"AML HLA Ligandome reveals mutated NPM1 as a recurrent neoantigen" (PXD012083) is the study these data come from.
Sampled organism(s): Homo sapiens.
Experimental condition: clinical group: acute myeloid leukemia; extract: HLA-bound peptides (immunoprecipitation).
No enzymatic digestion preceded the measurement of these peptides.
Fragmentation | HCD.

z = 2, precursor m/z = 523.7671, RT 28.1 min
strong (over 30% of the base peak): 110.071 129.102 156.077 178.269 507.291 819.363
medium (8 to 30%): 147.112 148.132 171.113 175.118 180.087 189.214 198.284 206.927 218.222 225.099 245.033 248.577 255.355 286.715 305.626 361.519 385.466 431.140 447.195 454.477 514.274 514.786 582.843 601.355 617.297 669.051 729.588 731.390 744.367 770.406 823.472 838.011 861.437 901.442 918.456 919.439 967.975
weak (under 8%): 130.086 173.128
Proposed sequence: KVSDGIYQH
Posterior probability: 95%
Molecular formula: C46H71N13O15
Monoisotopic mass: 1045.5193 Da
Error: +0.4 ppm
Explained intensity: 19%
Protein match: Transcription elongation factor SPT6 (SUPT6H, Q7KZ85)
Location: 1372-1380
Organism: Homo sapiens
Precursor neutral mass: 1045.520 Da
Peak labels:
156.08	y1
819.36	y7
110.07	H immonium
617.30	y5
447.20	y3